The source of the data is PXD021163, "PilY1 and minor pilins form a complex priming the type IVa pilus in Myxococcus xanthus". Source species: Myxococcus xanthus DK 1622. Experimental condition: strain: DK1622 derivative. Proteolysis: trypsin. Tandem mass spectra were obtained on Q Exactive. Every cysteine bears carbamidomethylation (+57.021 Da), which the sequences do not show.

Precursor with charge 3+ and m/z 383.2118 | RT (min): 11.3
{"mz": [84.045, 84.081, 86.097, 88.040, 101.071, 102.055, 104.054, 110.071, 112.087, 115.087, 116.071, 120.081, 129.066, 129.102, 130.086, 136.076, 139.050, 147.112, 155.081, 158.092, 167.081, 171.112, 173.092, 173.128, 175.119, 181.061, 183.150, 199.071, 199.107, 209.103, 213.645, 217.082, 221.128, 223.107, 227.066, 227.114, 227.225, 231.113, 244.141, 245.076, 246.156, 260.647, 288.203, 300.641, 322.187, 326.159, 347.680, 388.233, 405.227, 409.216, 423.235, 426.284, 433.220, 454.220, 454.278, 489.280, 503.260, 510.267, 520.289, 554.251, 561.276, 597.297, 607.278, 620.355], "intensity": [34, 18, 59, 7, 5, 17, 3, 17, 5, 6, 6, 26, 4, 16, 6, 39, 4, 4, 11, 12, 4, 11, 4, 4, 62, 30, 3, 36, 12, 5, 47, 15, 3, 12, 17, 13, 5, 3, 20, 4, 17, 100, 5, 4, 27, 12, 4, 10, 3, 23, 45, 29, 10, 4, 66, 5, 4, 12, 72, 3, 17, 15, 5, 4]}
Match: SRPLPSTYAR - confident
Elemental formula: C50H82N16O15
Calculated mass: 1146.6146 Da
Precursor mass error: -0.9 ppm
Matched intensity: 34%
Backbone bonds with an ion: 7 of 9
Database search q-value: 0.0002
Organism: Myxococcus xanthus
Neutral mass: 1146.614 Da
Residues whose order the peaks leave open: S1-R2, P3-L4
Matched peaks:
86.097: imm(L/I)
112.087: imm(R-NH3)
136.076: imm(Y)
158.092: y1-NH3
175.119: y1
227.114: b2-NH3
244.141: b2
246.156: y2
347.680: y6++
409.216: y3
426.284: a4
454.278: b4
510.267: y4
597.297: y5
620.355: b6-H2O